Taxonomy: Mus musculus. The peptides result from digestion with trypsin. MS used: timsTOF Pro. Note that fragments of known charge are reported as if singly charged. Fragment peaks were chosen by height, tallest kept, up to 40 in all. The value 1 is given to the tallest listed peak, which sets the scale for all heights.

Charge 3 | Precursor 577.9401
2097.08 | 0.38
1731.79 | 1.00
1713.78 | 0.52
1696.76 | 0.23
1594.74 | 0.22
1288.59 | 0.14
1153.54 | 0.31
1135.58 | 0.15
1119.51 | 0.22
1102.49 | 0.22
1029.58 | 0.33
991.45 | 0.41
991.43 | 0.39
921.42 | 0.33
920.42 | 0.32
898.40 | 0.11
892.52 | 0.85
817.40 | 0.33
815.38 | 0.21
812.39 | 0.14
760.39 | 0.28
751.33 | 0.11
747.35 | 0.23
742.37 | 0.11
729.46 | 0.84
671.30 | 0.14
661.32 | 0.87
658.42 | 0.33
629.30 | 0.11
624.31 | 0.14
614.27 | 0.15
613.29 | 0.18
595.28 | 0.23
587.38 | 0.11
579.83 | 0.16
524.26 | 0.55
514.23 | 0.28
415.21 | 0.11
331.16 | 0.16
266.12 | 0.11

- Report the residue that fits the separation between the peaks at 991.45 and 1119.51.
  The two peaks differ by 128.06; this matches glutamine (Q), residue mass 128.06.

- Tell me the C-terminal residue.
  It is arginine (R).

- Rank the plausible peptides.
  HTTSSVQAC[+57.0215]VHWYR
Assignment confidence: secure, 99%

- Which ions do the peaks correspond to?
  524.26 -> y3+; 661.32 -> y4+; 331.16 -> y4++; 760.39 -> y5+; 920.42 -> y6+; 991.45 -> y7+; 1119.51 -> y8+; 747.35 -> y12++; 1594.74 -> y13+; 514.23 -> b5+; 613.29 -> b6+; 812.39 -> b8+; 1102.49 -> y8-NH3+; 1288.59 -> y10-NH3+; 595.28 -> b6-H2O+; 1731.79 -> precursor+; 921.42 -> y6+ isotope

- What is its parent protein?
  Folylpolyglutamate synthase, mitochondrial (Fpgs, P48760), residues 380 to 393.

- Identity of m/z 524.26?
  m/z 524.26 corresponds to y3+, i.e. the last 3 residues (WYR), charge 1+.